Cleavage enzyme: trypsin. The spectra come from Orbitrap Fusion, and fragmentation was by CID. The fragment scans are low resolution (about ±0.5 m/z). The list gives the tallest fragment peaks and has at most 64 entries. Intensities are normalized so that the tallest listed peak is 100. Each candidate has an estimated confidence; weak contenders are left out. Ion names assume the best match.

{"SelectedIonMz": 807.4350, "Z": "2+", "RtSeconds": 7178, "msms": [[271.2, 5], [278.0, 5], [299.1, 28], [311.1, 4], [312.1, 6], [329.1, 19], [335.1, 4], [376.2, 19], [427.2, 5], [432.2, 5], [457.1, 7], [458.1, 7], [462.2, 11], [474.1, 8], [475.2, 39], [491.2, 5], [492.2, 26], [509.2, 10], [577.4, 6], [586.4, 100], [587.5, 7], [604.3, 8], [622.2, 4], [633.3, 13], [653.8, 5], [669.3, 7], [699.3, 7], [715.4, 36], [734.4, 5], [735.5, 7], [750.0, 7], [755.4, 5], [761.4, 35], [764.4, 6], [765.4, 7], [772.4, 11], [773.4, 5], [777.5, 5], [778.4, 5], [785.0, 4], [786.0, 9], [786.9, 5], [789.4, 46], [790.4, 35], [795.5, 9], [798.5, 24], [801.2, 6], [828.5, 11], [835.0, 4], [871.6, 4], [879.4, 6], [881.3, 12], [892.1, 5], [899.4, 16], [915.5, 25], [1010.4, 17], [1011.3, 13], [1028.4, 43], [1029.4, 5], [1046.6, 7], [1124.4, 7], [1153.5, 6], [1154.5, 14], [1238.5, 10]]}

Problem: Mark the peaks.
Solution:
- 376.2: y(1)
- 586.4: y(3)
- 715.4: y(4)
- 828.5: y(5)
- 915.5: y(6)
- 1046.6: y(7)
- 669.3: y(9) 2+
- 699.3: b(5)
- 899.4: b(7)
- 1028.4: b(8)
- 1238.5: b(10)
- 881.3: b(7)-H2O
- 1010.4: b(8)-H2O
- 798.5: p-H2O 2+
- 587.5: y(3) iso1
- 1029.4: b(8) iso1

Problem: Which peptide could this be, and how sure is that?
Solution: {"FEYQMSLEPIK(tmt)": 0.90}

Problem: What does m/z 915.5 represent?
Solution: The signal at m/z 915.5 is annotated y(6): the last 6 residues (SLEPIK), charge 1+.

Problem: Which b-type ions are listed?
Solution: b5, b7, b8 and b10.

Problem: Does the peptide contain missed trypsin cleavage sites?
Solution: No missed cleavages.